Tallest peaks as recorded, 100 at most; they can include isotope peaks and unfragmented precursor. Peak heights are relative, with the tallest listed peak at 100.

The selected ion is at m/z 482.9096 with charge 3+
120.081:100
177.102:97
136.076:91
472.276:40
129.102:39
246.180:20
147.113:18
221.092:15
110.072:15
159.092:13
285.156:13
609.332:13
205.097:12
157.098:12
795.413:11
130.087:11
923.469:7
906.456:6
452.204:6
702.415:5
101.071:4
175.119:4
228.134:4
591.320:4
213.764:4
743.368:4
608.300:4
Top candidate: GFYGVQWHPEVK
Chance of being right: 99%
Modifications: none; Molecular formula: C70H95N17O17; Precursor mass error: -1.5 ppm; Protein: Glutamine-hydrolyzing GMP synthase (guaA, A0ACD4B9A3); Protein positions: 169-180; Order not shown by the fragments: G1-F2, Y3-V5, P9-E10
Interpreted peaks:
m/z 101.071: immonium Q
m/z 110.072: immonium H
m/z 120.081: immonium F
m/z 129.102: y1-H2O
m/z 130.087: y1-NH3
m/z 136.076: immonium Y
m/z 147.113: y1
m/z 157.098: int GV
m/z 159.092: immonium W
m/z 177.102: a2
m/z 205.097: b2
m/z 221.092: int YG
m/z 228.134: int VQ
m/z 246.180: y2
m/z 285.156: int GVQ
m/z 452.204: int QWH
m/z 472.276: y4
m/z 591.320: y5-H2O
m/z 609.332: y5
m/z 795.413: y6
m/z 923.469: y7

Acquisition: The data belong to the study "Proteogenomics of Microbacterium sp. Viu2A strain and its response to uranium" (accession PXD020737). Sample from Microbacterium sp. Peptides were generated by digestion with trypsin. Note that the instrument was Q Exactive HF.